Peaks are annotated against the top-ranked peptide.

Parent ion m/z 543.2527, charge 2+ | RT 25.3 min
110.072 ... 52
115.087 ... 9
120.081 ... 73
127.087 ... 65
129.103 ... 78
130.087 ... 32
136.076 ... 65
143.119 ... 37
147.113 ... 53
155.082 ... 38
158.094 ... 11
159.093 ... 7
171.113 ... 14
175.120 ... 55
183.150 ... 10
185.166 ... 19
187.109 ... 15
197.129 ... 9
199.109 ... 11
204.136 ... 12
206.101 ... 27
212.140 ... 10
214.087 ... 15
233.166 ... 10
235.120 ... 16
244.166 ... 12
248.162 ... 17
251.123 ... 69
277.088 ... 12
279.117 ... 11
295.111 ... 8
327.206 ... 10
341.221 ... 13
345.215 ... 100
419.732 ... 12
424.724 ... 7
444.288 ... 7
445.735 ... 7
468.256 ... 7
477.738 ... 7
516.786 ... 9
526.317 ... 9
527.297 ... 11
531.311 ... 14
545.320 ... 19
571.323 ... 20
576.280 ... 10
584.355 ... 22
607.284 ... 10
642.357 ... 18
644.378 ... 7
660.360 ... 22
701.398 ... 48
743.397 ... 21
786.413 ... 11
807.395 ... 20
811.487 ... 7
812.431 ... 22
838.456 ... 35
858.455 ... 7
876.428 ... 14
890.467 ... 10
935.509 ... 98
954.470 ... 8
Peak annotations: 147.11 (y1 +K), 248.16 (y2 +T), 345.22 (y3 +P), 444.29 (y4 +V), 531.31 (y5 +S), 660.36 (y6 +E), 807.40 (y7 +M(ox)), 954.47 (y8 +F), 477.74 (y8(2+)), 279.12 (b2 +MF), 129.10 (y1-H2O), 130.09 (y1-NH3), 327.21 (y3-H2O), 743.40 (y7-CH4SO), 890.47 (y8-CH4SO), 445.74 (y8-CH4SO(2+)), 251.12 (a2), 120.08 (imm(F))
Interpretation: MFM(ox)ESVPTK (prob. 0.99)
Modifications: oxidation on M3
Precursor mass error: -2.3 ppm
Bond coverage: 8 of 8
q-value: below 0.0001
Measured neutral mass: 1084.491 Da

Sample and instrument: The digesting enzyme was trypsin. These are HCD spectra.